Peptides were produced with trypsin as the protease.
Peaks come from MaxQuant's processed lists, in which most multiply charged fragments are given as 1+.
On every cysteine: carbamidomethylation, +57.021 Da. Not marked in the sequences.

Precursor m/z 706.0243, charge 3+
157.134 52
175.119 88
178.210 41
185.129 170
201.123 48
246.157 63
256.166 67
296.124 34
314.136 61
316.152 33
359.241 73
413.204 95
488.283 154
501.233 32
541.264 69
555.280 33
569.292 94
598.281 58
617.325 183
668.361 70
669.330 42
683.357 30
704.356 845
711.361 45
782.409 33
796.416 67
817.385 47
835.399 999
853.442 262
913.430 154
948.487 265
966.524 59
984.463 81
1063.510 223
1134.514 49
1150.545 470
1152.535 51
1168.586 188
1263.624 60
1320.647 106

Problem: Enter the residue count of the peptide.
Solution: Number of residues: 20.

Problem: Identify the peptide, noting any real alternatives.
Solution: IAAPSEVQGLSDIMSEEIAR
How sure: 99%

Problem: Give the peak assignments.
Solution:
157.134,a2
175.119,y1
185.129,b2
201.123,internal LS
246.157,y2
256.166,b3
296.124,internal PSE-H2O
314.136,internal PSE
316.152,internal SEV
359.241,y3
413.204,internal PSEV
488.283,y4
541.264,internal PSEVQ
569.292,b6
598.281,internal PSEVQG
617.325,y5
668.361,b7
704.356,y6
796.416,b8
817.385,y7-H2O
835.399,y7
853.442,b9
948.487,y8
966.524,b10
1063.510,y9
1150.545,y10
1168.586,b12
1263.624,y11
1320.647,y12

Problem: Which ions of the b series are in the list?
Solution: b2, b3, b6, b7, b8, b9, b10 and b12.

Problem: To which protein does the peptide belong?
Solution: Serine/threonine-protein kinase RIO3 (LOC113503675, A0A7E5WN18, Trichoplusia ni), residues 8 to 27.